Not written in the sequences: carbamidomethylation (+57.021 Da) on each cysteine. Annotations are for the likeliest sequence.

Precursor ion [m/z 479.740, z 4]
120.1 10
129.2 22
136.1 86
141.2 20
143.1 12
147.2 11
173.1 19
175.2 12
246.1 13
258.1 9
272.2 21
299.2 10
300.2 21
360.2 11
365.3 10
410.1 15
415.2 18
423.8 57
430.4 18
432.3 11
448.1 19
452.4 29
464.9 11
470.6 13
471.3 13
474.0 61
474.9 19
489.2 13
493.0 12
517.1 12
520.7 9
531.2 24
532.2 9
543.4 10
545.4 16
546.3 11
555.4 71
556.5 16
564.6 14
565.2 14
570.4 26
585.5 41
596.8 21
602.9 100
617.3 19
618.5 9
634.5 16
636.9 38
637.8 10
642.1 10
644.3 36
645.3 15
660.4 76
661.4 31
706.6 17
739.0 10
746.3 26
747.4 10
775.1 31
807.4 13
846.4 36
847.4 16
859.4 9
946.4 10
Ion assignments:
175.2 y1+ +R
360.2 y3+ +GQ
489.2 y4+ +E
617.3 y5+ +K
746.3 y6+ +E
859.4 y7+ +I
430.4 y7++
946.4 y8+ +S
474.0 y8++
555.4 y9++ +Y
636.9 y10++ +Y
596.8 y15+++
258.1 b2+ +KE
173.1 b3++ +S
531.2 b5+ +GE
644.3 b6+ +L
585.5 b10++
807.4 b7+ or b14++
136.1 immonium Y
532.2 b5+ iso1
618.5 y5+ iso1
645.3 b6+ iso1
747.4 y6+ iso1
Putative peptide: KESGELYYSIEKEGQR
Assignment confidence: high
Close rivals: none
Formula: C83H130N22O30; Calculated monoisotopic mass: 1914.9323 Da; Share of listed intensity explained: 41%; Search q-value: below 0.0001; Precursor neutral mass: 1914.931 Da; Order not fixed by the main ion series: G4-E5, G14-Q15

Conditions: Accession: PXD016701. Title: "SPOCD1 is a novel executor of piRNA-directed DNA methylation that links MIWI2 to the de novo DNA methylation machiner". This one is from Mus musculus. Proteins were digested with trypsin. Note that the data were acquired on Orbitrap Fusion Lumos with HCD fragmentation. Fragment masses are of low resolution, good to about 0.5 m/z.